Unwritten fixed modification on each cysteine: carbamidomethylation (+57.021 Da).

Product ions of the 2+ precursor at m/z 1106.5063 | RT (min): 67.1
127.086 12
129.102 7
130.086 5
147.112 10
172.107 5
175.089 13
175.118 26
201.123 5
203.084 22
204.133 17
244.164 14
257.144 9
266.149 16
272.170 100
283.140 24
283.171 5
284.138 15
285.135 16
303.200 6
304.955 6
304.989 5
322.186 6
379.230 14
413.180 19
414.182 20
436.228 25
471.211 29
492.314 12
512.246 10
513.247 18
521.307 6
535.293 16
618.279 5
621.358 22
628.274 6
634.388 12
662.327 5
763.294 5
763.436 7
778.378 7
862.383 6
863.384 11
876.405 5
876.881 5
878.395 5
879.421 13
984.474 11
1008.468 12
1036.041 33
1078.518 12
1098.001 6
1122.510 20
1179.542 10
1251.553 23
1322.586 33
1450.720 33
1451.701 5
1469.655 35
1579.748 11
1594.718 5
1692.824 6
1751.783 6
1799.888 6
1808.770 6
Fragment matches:
- y1 +K, 147.11
- y2 +G, 204.13
- y3 +V, 303.20
- y6 +EET, 662.33
- y8 +TD, 878.40
- y10 +TV, 1078.52
- y15, 1594.72
- b3 +WFH, 471.21
- b4 +F, 618.28
- b15, 1808.77
- y1-18, 129.10
- y1-17, 130.09
- prec-17^2, 1098.00
Interpretation: WFHFNDSTVTVTDEETVGK
Estimated confidence: 0.90
Modified residues: none
Explained intensity: 13%
Protein match: Ubiquitin carboxyl-terminal hydrolase 3 (Usp3, Q91W36)
Protein positions: 482-500
Organism: Mus musculus
Stretches of unproven order: W1-H3, N5-V9, T10-V11, T12-D13
Likely also present: AMLSGPGQFAENETNEVNFR/2 at m/z 1106.01, with y1 175.12, b2 203.08, y2 322.19, y3 436.23, y4 535.29, y6 778.38, y7 879.42, y8 1008.47, y9 1122.51, y10 1251.55, y11 1322.59, y12 1469.66, y15 1751.78

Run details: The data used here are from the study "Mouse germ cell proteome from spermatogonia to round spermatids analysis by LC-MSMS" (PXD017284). In terms of species, the sample is from Mus musculus. Proteomic profiling of mouse male germ cells isolated at nine sub-stages of spermatogenesis, from spermatogonia through meiosis to round spermatids. Each sample's peptides were split into five high-pH fractions and each fraction was analysed three times. The digestion used trypsin. Spectra were acquired by HCD fragmentation; the instrument was Q Exactive HF.